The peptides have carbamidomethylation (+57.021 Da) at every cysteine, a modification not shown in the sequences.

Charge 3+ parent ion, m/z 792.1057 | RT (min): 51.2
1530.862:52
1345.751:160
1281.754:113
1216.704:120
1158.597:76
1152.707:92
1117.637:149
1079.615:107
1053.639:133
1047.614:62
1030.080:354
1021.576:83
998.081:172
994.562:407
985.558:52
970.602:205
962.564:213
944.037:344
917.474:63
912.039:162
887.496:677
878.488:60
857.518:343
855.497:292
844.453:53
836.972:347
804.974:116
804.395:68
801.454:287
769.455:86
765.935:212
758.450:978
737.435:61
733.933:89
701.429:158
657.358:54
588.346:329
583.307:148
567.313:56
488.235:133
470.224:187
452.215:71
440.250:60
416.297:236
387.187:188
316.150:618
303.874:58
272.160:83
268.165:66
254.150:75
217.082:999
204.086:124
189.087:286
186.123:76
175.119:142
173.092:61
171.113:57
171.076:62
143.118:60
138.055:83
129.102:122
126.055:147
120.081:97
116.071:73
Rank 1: SEVATLTAAGKEVM[+15.9949]LVGIGDKIR, probability 99%
Molecular formula: C102H180N28O34S
Calculated mass: 2373.2937 Da
Precursor error: +0.6 ppm
Intensity explained: 89%
Bond coverage: 18 of 22
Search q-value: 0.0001
Protein's organism: Homo sapiens
Measured neutral mass: 2373.295 Da
Ions assigned:
1530.862:52 y14
1345.751:160 y12
1281.754:113 y12-CH4SO
1216.704:120 y11
1158.597:76 b12
1152.707:92 y11-CH4SO
1117.637:149 y10
1079.615:107 y21++
1053.639:133 y10-CH4SO
1047.614:62 y21-CH4SO++
1030.080:354 y20++
1021.576:83 y20-NH3++
998.081:172 y20-CH4SO++
994.562:407 y19++
985.558:52 y19-H2O++
970.602:205 y9
962.564:213 y19-CH4SO++
944.037:344 y18++
917.474:63 n/a
912.039:162 y18-CH4SO++
887.496:677 y17++
878.488:60 y17-H2O++
857.518:343 y8
855.497:292 y17-CH4SO++
844.453:53 n/a
836.972:347 y16++
804.974:116 y16-CH4SO++
804.395:68 n/a
801.454:287 y15++
769.455:86 y15-CH4SO++
765.935:212 y14++
758.450:978 y7
737.435:61 n/a
733.933:89 y14-CH4SO++
701.429:158 y6
657.358:54 n/a
588.346:329 y5
583.307:148 b6-H2O
567.313:56 n/a
488.235:133 b5
470.224:187 b5-H2O
452.215:71 n/a
440.250:60 n/a
416.297:236 y3
387.187:188 b4
316.150:618 b3
303.874:58 n/a
272.160:83 int(VAT)
268.165:66 n/a
254.150:75 int(VAT-H2O)
217.082:999 b2
204.086:124 n/a
189.087:286 a2
186.123:76 int(GK)
175.119:142 y1
173.092:61 int(AT)
171.113:57 int(VA)
171.076:62 n/a
143.118:60 int(VA-CO)
138.055:83 n/a
129.102:122 n/a
126.055:147 n/a
120.081:97 n/a
116.071:73 n/a

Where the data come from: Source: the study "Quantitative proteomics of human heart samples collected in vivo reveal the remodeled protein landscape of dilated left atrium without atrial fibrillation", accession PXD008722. Source species: Homo sapiens. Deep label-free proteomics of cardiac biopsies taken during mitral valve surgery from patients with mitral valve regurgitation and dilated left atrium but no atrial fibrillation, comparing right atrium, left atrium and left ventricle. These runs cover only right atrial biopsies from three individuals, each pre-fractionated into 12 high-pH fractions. The sample: material: right atrium biopsy; clinical group: mitral valve regurgitation; fraction: 12. Digest: trypsin. The instrument was Q Exactive, and the fragmentation method was HCD.